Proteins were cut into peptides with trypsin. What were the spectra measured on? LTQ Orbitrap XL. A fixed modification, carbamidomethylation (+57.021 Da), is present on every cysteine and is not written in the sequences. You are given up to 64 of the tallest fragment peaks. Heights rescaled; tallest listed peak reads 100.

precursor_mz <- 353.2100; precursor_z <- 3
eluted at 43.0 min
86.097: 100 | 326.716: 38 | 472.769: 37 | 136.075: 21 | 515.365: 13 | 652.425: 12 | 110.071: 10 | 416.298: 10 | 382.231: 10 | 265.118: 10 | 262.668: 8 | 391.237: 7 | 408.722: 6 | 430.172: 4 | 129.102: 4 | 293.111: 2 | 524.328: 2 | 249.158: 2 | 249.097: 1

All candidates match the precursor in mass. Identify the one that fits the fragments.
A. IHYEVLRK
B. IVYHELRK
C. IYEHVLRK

C fits best. Ion matches (b and y): 3 for A, 2 for B and 6 for C.

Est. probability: 0.99
Annotation: 86.097 [imm(L/I)]; 110.071 [imm(H)]; 129.102 [y1-H2O]; 136.075 [imm(Y)]; 249.158 [a2]; 265.118 [internal-YE-CO]; 293.111 [internal-YE]; 326.716 [y5²⁺]; 382.231 [y6-H2O²⁺]; 391.237 [y6²⁺]; 416.298 [y3]; 430.172 [internal-YEH]; 472.769 [y7²⁺]; 515.365 [y4]; 652.425 [y5]